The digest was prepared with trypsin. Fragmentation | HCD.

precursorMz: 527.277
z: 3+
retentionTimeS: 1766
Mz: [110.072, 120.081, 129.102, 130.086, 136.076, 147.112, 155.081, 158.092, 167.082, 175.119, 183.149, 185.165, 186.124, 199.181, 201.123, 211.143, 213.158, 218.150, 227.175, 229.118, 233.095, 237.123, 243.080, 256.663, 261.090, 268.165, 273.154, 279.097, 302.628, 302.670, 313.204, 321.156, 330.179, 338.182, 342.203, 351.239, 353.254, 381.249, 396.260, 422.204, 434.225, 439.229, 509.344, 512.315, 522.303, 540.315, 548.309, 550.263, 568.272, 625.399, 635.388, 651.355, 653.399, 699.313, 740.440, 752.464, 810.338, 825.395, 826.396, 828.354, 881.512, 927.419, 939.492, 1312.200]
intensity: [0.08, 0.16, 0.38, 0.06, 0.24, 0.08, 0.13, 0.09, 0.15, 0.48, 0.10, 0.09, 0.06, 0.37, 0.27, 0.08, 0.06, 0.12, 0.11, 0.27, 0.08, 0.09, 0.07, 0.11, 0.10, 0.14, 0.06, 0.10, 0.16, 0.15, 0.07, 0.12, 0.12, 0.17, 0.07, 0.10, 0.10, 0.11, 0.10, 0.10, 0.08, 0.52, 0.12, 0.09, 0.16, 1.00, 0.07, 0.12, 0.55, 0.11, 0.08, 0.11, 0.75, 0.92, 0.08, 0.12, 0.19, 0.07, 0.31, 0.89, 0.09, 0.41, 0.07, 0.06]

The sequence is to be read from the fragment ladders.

The precursor at m/z 527.277 with charge 3+ has a neutral mass of 1578.809 Da.

From a start of water plus a proton (19.018), the y ions read from the C-terminal end:
y1 175.119: +156.101 = R
y2 338.182: +163.063 = Y
y3 439.229: +101.047 = T
y4 568.272: +129.043 = E
y5 699.313: +131.041 = M
y6 828.354: +129.041 = E
y7 927.419: +99.065 = V
Taking the last y ion from MH+ leaves 652.40 = a stretch of undetermined residues

b ions in order from the N-terminus, measured from a proton (1.007):
b ion 273.154: +272.147 = a stretch of undetermined residues
b ion 330.179: +57.025 = G
b ion 540.315: +210.136 = possibly L/I + P
b ion 653.399: +113.084 = L/I
b ion 752.464: +99.065 = V
b ion 881.512: +129.048 = E

From these steps alone: <gap 272.147>G<gap 210.136>LVEMETYR. Read L as L or I.

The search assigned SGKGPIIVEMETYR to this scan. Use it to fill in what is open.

The gap of 272.147 is SGK, calculated 272.148.
The gap of 210.136 is PI, calculated 210.137.
The peptide's calculated mass is 1578.808 Da.

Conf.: 0.99
Explained peaks: immonium Y (136.08), int GP (155.08), y1-NH3 (158.09), y1 (175.12), int PI-CO (183.15), int IV-CO (185.17), int GK (186.12), int II-CO (199.18), int VE-CO (201.12), int PI (211.14), int IV (213.16), int II (227.18), int VE (229.12), int EM-CO (233.10), int EM-H2O (243.08), int EM (261.09), int GPI (268.17), b3 (273.15), y2-NH3 (321.16), b4 (330.18), y2 (338.18), int IVE (342.20), int GPII (381.25), int KGPI (396.26), y3-NH3 (422.20), y3 (439.23), a6 (512.32), b6-H2O (522.30), b6 (540.32), y4-H2O (550.26), y4 (568.27), a7 (625.40), b7-H2O (635.39), b7 (653.40), y5 (699.31), b8 (752.46), y6-H2O (810.34), y6 (828.35), b9 (881.51), y7 (927.42)